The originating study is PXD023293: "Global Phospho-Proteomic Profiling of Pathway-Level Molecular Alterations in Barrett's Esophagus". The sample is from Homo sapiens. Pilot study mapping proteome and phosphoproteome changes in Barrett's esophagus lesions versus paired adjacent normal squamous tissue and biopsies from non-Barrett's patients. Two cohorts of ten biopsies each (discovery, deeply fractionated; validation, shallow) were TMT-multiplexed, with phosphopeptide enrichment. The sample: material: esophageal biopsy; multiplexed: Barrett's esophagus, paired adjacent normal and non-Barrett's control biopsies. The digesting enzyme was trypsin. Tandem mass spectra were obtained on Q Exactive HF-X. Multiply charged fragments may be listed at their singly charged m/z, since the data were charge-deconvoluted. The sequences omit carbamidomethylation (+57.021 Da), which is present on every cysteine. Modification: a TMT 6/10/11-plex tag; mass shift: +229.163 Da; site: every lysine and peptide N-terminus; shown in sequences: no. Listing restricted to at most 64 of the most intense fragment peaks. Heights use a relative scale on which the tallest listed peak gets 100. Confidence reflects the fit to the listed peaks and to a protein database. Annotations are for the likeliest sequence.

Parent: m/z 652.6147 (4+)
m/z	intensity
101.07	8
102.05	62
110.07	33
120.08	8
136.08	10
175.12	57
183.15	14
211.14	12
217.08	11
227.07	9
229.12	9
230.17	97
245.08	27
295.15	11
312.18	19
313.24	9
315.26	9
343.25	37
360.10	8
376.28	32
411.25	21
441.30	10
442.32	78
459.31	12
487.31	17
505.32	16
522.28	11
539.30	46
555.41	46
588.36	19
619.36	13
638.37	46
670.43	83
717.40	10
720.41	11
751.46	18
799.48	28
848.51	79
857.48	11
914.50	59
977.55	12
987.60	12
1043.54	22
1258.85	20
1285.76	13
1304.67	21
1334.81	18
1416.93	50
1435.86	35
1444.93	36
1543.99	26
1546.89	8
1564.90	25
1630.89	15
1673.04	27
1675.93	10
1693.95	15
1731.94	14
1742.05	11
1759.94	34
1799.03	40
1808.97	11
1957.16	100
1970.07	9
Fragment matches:
175.12 → y1
312.18 → y2
411.25 → y3
539.30 → y4
638.37 → y5
751.46 → y6
848.51 → y7
977.55 → y8
1334.81 → y9
1435.86 → y10
1564.90 → y11
1693.95 → y12
1808.97 → y13
343.25 → b1
442.32 → b2
555.41 → b3
670.43 → b4
799.48 → b5
914.50 → b6
1043.54 → b7
1630.89 → b10
1759.94 → b11
1970.07 → b13
295.15 → y2-NH3
522.28 → y4-NH3
1546.89 → y11-H2O
1675.93 → y12-H2O
315.26 → a1
1731.94 → a11
183.15 → internal PL-CO
211.14 → internal PL
217.08 → internal DE-CO
227.07 → internal DE-H2O
229.12 → internal LD
245.08 → internal DE
360.10 → internal DED
441.30 → internal TK-H2O
459.31 → internal TK
487.31 → internal KE
588.36 → internal ETK
717.40 → internal EETK
101.07 → immonium Q
102.05 → immonium E
110.07 → immonium H
230.17 → tag ion
Peptide call: LVLDEDEETKEPLVQVHR
Confidence: 99%
Alternatives: n/a
Mods: only the fixed ones
Chemical formula: C109[13C]8H193N27[15N]2O37
Monoisotopic mass: 2606.4321 Da
Explained intensity: 73%
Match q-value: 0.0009
Observed mass: 2606.430 Da
Order not shown by the fragments: none